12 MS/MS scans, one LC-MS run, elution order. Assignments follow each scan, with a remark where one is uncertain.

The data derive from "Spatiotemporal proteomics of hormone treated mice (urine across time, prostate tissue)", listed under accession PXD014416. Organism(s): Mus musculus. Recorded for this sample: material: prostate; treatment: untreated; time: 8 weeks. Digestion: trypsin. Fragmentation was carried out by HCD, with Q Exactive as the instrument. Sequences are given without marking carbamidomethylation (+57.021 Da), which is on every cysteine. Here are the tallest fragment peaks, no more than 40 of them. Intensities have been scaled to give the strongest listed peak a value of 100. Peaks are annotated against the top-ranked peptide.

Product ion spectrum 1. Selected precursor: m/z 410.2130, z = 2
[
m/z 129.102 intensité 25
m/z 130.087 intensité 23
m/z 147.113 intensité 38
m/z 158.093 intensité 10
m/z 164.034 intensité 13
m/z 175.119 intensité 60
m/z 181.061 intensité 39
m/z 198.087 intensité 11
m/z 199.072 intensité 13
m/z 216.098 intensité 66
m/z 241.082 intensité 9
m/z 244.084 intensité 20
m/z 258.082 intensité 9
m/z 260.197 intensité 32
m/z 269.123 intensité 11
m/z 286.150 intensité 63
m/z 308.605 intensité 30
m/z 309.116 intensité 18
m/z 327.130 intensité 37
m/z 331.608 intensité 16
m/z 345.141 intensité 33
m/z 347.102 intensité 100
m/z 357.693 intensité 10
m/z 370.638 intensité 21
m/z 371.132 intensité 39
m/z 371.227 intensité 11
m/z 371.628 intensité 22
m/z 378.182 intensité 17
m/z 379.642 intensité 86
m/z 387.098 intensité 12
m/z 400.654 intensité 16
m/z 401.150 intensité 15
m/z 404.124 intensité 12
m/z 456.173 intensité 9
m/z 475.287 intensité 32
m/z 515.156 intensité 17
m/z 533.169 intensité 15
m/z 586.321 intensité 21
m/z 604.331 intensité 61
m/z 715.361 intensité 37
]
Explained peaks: y1-H2O = 129.102 | y1-NH3 = 130.087 | y1 = 147.113 | b2-H2O = 198.087 | b2-NH3 = 199.072 | b2 = 216.098 | y2 = 260.197 | b3-H2O = 327.130 | b3 = 345.141 | y6-H2O 2+ = 357.693 | y3-NH3 = 371.227 | y4 = 475.287 | y5-H2O = 586.321 | y5 = 604.331 | y6-NH3 = 715.361
Proposed peptide: SQESQIK
Confidence: 0.98
Alternative assignments: none in contention
Share of listed intensity explained: 40% | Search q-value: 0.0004

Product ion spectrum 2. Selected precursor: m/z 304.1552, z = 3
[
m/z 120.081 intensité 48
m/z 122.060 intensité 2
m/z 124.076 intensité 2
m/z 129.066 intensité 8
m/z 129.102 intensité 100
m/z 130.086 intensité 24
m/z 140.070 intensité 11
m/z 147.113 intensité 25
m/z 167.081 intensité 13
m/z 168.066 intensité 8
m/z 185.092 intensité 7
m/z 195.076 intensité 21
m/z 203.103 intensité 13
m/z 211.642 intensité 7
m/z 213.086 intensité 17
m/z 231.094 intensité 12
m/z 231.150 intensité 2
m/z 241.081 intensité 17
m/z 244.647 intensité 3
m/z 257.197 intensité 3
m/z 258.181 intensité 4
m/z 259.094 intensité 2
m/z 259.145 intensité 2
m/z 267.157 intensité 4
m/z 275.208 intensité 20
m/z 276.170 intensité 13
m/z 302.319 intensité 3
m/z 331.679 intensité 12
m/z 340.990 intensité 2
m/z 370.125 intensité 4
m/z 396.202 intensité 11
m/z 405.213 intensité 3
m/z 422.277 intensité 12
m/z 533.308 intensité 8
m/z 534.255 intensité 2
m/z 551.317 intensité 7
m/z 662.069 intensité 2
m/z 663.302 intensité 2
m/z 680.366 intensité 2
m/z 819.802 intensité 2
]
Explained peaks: immonium F = 120.081 | y1-H2O = 129.102 | y1-NH3 = 130.086 | y1 = 147.113 | a2 = 203.103 | y3 2+ = 211.642 | b2-H2O = 213.086 | b2 = 231.094 | int(EE-H2O) = 241.081 | y2-H2O = 257.197 | y2-NH3 = 258.181 | int(EE) = 259.094 | y4-H2O 2+ = 267.157 | y2 = 275.208 | int(FK) = 276.170 | y5-H2O 2+ = 331.679 | y6-H2O 2+ = 396.202 | y6 2+ = 405.213 | y3 = 422.277 | y4-H2O = 533.308 | int(EEFK) = 534.255 | y4 = 551.317 | y5 = 680.366
Proposed peptide: TEEEFKK
Confidence: 0.99
Alternative assignments: none in contention
Share of listed intensity explained: 80% | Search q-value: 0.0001 | From protein: Protein disulfide-isomerase A3 (Pdia3, P27773)

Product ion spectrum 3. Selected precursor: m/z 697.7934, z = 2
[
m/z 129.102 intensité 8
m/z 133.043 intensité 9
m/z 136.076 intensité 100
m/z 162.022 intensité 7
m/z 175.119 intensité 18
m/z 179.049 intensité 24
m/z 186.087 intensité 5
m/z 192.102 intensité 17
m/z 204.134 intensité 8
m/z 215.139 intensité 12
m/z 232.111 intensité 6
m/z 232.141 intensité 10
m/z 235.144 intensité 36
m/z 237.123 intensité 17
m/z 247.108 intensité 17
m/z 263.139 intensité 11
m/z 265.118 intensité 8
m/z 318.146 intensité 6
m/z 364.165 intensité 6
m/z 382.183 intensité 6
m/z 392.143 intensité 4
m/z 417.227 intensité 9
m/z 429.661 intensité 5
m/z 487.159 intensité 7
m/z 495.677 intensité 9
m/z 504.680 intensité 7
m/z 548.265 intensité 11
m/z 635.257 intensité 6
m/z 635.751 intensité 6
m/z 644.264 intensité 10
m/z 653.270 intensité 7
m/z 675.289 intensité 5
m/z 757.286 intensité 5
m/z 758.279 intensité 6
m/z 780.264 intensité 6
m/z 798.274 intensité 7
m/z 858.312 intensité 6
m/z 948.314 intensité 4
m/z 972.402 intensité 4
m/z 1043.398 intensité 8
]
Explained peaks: immonium C(cam) = 133.043 | immonium Y = 136.076 | y1 = 179.049 | a2 = 237.123 | b2-H2O = 247.108 | b2 = 265.118 | b3-H2O = 318.146 | y7-NH3 2+ = 429.661 | y6-NH3 = 757.286 | y7-NH3 = 858.312 | y8 = 972.402
Proposed peptide: YTASPTHAQCVC
Confidence: 0.90
Alternative assignments: none in contention
Share of listed intensity explained: 44% | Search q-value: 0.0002 | From protein: Amine oxidase (Aoc1l3, Q6WIZ7)

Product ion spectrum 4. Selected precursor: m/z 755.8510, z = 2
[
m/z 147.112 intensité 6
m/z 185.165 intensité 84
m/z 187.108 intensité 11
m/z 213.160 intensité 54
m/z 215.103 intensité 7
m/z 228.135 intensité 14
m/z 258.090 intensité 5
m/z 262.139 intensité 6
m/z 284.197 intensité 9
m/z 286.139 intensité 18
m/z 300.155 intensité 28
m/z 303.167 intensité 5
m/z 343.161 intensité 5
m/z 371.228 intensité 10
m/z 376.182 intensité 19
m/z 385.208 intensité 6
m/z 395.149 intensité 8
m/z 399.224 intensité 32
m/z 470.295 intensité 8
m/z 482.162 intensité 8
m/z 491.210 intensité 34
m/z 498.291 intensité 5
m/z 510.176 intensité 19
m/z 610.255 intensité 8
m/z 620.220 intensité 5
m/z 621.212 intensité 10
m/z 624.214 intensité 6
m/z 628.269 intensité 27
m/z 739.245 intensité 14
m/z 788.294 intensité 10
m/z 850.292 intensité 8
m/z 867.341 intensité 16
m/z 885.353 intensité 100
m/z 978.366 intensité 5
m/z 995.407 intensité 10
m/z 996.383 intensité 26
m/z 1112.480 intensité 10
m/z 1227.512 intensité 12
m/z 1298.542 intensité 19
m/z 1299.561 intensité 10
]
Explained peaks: y1 = 147.112 | a2 = 185.165 | int(DV-CO) = 187.108 | b2 = 213.160 | int(DV) = 215.103 | int(VQ) = 228.135 | int(PC) = 258.090 | y2 = 262.139 | b3 = 284.197 | int(ADV) = 286.139 | int(LAD) = 300.155 | int(DVQ) = 343.161 | a4 = 371.228 | y3 = 376.182 | int(PCH) = 395.149 | b4 = 399.224 | a5 = 470.295 | int(HDND) = 482.162 | y4 = 491.210 | b5 = 498.291 | int(PCHD) = 510.176 | y5-H2O = 610.255 | y5 = 628.269 | int(PCHDND) = 739.245 | y6 = 788.294 | y7-H2O = 867.341 | y7 = 885.353 | y8-H2O = 995.407 | y8-NH3 = 996.383 | y9 = 1112.480 | y10 = 1227.512 | y11 = 1298.542
Proposed peptide: VLADVQPCHDNDK
Confidence: 0.99
Alternative assignments: none in contention
Share of listed intensity explained: 92% | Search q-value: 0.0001 | From protein: Mucin-2 (Fcgbpl1, E9PVG8)

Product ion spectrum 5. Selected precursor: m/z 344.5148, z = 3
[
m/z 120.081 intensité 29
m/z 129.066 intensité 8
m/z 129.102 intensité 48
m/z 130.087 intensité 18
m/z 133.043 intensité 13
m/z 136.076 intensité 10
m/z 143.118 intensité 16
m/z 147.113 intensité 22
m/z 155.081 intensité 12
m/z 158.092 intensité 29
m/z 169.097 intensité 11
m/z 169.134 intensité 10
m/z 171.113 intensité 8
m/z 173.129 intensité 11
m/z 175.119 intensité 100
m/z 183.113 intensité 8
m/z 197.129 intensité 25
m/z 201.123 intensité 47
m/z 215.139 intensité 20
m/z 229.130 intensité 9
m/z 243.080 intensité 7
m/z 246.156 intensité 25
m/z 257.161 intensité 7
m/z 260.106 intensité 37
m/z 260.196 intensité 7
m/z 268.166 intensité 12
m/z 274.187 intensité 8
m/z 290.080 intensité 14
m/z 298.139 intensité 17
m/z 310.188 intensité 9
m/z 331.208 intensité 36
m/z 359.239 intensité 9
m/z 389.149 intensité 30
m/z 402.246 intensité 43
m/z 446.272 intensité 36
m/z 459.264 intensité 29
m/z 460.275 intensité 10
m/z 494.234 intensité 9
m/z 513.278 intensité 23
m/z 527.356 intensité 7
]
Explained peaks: immonium C(cam) = 133.043 | y1-NH3 = 158.092 | y1 = 175.119 | y2-NH3 = 257.161 | b2 = 260.106 | y2 = 274.187 | y3 = 331.208 | b3 = 389.149 | y4 = 402.246 | y5-NH3 = 513.278
Proposed peptide: VCEIQAGVR
Confidence: 0.99
Alternative assignments: none in contention
Share of listed intensity explained: 39% | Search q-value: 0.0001

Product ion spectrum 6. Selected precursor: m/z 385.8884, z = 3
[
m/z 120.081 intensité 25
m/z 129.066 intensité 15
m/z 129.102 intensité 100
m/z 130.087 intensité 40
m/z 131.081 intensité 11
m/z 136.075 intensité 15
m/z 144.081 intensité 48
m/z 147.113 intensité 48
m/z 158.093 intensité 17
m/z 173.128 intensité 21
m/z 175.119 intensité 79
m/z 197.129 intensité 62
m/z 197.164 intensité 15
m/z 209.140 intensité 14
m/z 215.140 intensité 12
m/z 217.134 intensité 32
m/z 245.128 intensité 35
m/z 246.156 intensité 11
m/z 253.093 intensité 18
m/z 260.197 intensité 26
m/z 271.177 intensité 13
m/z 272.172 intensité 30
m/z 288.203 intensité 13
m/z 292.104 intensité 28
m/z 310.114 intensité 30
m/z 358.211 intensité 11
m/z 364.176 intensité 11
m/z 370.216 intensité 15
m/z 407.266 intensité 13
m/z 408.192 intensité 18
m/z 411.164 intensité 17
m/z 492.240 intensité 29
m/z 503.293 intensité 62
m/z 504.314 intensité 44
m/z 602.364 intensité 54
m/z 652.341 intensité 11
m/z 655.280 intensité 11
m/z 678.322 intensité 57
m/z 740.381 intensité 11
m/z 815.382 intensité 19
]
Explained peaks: immonium F = 120.081 | y1-H2O = 129.102 | y1-NH3 = 130.087 | y1 = 147.113 | y2 = 260.197 | y3 = 407.266 | y4 = 504.314 | b6 = 652.341
Proposed peptide: KLSADHPFLK
Confidence: 0.90
Alternative assignments: none in contention
Share of listed intensity explained: 27% | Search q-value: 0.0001

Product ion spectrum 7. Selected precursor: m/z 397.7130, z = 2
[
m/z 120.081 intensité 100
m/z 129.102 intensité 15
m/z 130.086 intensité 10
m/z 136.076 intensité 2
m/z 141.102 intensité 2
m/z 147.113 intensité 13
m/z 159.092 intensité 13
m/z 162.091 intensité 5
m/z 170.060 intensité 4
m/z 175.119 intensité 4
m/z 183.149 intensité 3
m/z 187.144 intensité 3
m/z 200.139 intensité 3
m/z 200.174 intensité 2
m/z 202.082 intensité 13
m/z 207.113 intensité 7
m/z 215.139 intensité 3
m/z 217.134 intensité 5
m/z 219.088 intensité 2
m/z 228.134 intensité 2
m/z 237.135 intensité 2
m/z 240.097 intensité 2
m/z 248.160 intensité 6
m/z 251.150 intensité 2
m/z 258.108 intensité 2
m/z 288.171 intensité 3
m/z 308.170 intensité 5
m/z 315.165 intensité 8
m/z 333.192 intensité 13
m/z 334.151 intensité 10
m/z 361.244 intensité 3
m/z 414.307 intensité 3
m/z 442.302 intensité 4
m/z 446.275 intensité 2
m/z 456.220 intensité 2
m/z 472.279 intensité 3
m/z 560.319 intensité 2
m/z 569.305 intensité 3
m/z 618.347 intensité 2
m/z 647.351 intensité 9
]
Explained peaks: y1 = 175.119 | y5 = 569.305
Proposed peptide: GPAAPEPR
Confidence: 0.55
Alternative assignments: none in contention

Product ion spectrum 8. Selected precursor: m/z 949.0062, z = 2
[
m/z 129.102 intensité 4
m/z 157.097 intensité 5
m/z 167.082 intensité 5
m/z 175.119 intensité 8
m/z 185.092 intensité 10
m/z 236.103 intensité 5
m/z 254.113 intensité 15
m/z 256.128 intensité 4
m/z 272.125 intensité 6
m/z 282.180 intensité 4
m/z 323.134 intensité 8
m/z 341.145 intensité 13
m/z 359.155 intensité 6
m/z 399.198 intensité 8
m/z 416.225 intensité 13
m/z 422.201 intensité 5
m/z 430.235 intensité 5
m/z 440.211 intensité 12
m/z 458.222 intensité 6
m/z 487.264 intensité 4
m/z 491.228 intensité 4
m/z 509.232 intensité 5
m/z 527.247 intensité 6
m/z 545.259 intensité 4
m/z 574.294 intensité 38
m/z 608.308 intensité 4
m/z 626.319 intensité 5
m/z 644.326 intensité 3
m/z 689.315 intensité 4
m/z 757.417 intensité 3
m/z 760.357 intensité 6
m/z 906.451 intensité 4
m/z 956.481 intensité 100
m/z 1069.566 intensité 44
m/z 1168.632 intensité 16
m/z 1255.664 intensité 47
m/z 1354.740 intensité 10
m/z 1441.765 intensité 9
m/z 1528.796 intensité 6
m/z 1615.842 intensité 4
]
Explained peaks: int(PS-CO) = 157.097 | int(PS-H2O) = 167.082 | y1 = 175.119 | int(PS) = 185.092 | int(PSS-H2O) = 254.113 | int(APS) = 256.128 | int(PSS) = 272.125 | b3 = 282.180 | int(PSSS) = 359.155 | y4-NH3 = 399.198 | y4 = 416.225 | int(PSSSV) = 458.222 | y5 = 487.264 | int(PSSSVS) = 545.259 | y6 = 574.294 | y7 = 689.315 | y8 = 760.357 | y10 = 956.481 | y11 = 1069.566 | y12 = 1168.632 | y13 = 1255.664 | y14 = 1354.740 | y15 = 1441.765 | y16 = 1528.796 | y17 = 1615.842
Proposed peptide: LAPSSSVSVLPVADSAPGSR
Confidence: 0.99
Alternative assignments: none in contention
Share of listed intensity explained: 82% | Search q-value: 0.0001 | From protein: Putative DMBT1-like protein (Cdcp3, Q8BZE1)

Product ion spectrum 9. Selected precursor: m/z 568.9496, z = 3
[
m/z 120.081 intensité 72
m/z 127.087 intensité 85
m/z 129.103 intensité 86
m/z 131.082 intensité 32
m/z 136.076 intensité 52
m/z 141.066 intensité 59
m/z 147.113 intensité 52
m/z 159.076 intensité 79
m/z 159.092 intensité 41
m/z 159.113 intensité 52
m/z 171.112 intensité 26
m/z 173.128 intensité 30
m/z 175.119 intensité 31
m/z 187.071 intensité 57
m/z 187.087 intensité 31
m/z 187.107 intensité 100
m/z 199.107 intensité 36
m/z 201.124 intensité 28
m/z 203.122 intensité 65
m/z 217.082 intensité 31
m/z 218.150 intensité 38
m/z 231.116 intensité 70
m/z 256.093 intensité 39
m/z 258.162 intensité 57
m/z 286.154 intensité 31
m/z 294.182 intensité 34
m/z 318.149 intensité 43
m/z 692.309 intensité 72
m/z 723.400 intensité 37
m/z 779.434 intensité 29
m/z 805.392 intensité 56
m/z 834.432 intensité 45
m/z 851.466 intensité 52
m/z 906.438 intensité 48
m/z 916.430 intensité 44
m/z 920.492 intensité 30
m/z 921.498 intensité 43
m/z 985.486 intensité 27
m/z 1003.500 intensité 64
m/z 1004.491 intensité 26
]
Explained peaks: y1-H2O = 129.103 | y1 = 147.113 | a2 = 159.076 | b2 = 187.071 | y2-NH3 = 201.124 | y2 = 218.150 | b3-H2O = 256.093 | int(SVM) = 318.149 | y6 = 692.309 | y7 = 805.392 | y8 = 906.438 | y9-H2O = 985.486 | y9 = 1003.500
Proposed peptide: GESVMVVPTLSEEEAK
Confidence: 0.90
Alternative assignments: none in contention
Share of listed intensity explained: 36% | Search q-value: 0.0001 | From protein: Peroxiredoxin-6 (Prdx6, O08709)

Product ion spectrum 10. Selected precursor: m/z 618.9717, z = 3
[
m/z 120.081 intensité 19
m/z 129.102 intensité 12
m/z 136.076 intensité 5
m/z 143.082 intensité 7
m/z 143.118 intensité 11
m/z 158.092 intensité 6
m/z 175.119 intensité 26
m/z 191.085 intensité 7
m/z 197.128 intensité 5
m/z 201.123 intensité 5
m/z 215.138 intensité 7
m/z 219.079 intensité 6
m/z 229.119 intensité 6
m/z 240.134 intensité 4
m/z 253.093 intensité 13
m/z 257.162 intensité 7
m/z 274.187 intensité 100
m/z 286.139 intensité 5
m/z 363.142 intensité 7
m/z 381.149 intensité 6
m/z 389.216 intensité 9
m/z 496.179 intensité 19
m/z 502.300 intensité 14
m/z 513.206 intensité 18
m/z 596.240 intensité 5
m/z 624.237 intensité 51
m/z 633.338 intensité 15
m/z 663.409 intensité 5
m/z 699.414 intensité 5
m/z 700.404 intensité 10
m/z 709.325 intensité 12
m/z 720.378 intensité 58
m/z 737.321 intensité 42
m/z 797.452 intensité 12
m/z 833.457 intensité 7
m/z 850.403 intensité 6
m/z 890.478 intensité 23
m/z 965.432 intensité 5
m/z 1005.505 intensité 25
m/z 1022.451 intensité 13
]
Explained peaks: y1-NH3 = 158.092 | y1 = 175.119 | int(SM-CO) = 191.085 | int(IS) = 201.123 | int(SM) = 219.079 | int(LD) = 229.119 | b2 = 253.093 | y2-NH3 = 257.162 | y2 = 274.187 | int(LDG) = 286.139 | b3-H2O = 363.142 | b3 = 381.149 | y3 = 389.216 | b4 = 496.179 | y4 = 502.300 | a5 = 596.240 | b5 = 624.237 | y5 = 633.338 | a6 = 709.325 | y6 = 720.378 | b6 = 737.321 | y7 = 833.457 | b7 = 850.403 | y8 = 890.478 | b8 = 965.432 | y9 = 1005.505 | b9 = 1022.451
Proposed peptide: HDQDQLLDGISMLDVR
Confidence: 0.99
Alternative assignments: none in contention
Share of listed intensity explained: 80% | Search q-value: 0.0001 | From protein: TRPM8 channel-associated factor 2 (Tcaf2, Q921K8)

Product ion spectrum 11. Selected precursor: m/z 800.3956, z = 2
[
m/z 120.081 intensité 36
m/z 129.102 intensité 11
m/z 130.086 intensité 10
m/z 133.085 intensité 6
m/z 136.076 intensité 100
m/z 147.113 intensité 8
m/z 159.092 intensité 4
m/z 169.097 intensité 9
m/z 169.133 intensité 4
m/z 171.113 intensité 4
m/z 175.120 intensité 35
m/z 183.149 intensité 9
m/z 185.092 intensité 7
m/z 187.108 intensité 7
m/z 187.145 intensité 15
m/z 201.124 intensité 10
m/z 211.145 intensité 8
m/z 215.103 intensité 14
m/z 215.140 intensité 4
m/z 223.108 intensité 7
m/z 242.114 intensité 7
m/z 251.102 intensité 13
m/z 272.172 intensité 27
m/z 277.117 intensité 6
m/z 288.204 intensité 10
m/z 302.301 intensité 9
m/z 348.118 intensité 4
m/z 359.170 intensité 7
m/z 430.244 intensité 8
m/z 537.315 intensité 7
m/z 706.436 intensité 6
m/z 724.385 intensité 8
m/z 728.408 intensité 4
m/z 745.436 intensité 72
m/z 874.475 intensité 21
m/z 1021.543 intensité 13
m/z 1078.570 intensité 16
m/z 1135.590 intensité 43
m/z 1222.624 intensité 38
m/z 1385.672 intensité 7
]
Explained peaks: immonium F = 120.081 | immonium Y = 136.076 | y1 = 175.120 | a2 = 187.108 | b2 = 215.103 | int(YS-CO) = 223.108 | int(YS) = 251.102 | int(FE) = 277.117 | y2 = 288.204 | int(PFN) = 359.170 | y6-NH3 = 728.408 | y6 = 745.436 | y7 = 874.475 | y8 = 1021.543 | y9 = 1078.570 | y10 = 1135.590 | y11 = 1222.624 | y12 = 1385.672
Proposed peptide: VDYSGGFEPFNVLR
Confidence: 0.99
Alternative assignments: none in contention
Share of listed intensity explained: 71% | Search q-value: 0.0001 | From protein: Double-strand break repair protein MRE11 (Mre11, Q61216)

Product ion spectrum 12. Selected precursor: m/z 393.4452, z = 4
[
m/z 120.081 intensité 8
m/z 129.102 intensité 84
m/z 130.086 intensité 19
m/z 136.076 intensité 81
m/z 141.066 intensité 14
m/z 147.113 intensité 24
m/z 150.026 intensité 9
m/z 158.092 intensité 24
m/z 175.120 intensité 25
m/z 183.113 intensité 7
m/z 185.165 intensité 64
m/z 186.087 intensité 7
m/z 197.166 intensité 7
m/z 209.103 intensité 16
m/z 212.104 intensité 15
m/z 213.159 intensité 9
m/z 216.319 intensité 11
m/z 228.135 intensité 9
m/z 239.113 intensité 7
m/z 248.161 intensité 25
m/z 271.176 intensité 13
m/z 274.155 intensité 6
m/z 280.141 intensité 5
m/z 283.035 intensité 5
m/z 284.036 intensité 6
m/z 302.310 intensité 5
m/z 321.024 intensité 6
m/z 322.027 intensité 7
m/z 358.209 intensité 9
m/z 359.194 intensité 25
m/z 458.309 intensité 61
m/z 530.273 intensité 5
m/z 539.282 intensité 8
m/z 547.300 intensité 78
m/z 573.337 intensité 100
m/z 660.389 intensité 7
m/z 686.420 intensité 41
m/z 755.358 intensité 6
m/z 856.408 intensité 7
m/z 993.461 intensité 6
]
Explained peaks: y1-H2O = 129.102 | y1-NH3 = 130.086 | immonium Y = 136.076 | y1 = 147.113 | b2 = 228.135 | y2 = 248.161 | a3 = 271.176 | int(AAH) = 280.141 | y3-H2O = 358.209 | y3-NH3 = 359.194 | y4 = 539.282 | y6 = 755.358 | y7 = 856.408 | y8 = 993.461
Proposed peptide: LNAAAHHTSEYQTK
Confidence: 0.99
Alternative assignments: none in contention
Share of listed intensity explained: 37% | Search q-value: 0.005 | From protein: Protein-glutamine gamma-glutamyltransferase 4 (Tgm4, Q8BZH1)